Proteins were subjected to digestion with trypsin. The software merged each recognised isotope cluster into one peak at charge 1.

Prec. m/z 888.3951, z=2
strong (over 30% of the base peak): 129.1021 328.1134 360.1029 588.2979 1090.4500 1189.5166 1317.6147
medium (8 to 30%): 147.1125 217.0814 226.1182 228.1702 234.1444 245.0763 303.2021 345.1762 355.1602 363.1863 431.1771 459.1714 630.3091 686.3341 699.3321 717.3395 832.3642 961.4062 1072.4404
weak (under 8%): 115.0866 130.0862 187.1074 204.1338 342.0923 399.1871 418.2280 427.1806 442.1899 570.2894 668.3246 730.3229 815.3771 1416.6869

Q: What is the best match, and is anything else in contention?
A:
1) DEDVKVEEDEPQESK - 99%

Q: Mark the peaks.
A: {"y1-H2O": 129.1021, "y1-NH3": 130.0862, "y1": 147.1125, "a2": 217.0814, "int PQ": 226.1182, "int VK": 228.1702, "y2": 234.1444, "b2": 245.0763, "b3-H2O": 342.0923, "y3-H2O": 345.1762, "int EPQ": 355.1602, "b3": 360.1029, "y3": 363.1863, "b7-H2O 2+": 399.1871, "a4": 431.1771, "int PQES": 442.1899, "b4": 459.1714, "y5-H2O": 570.2894, "y5": 588.2979, "b6-H2O": 668.3246, "b6": 686.3341, "y6-H2O": 699.3321, "y6": 717.3395, "b7": 815.3771, "y7": 832.3642, "y8": 961.4062, "y9-H2O": 1072.4404, "y9": 1090.4500, "y10": 1189.5166, "y11": 1317.6147, "y12": 1416.6869}

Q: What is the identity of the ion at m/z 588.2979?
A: The signal at m/z 588.2979 corresponds to y5, namely the last 5 residues (PQESK), charge 1+.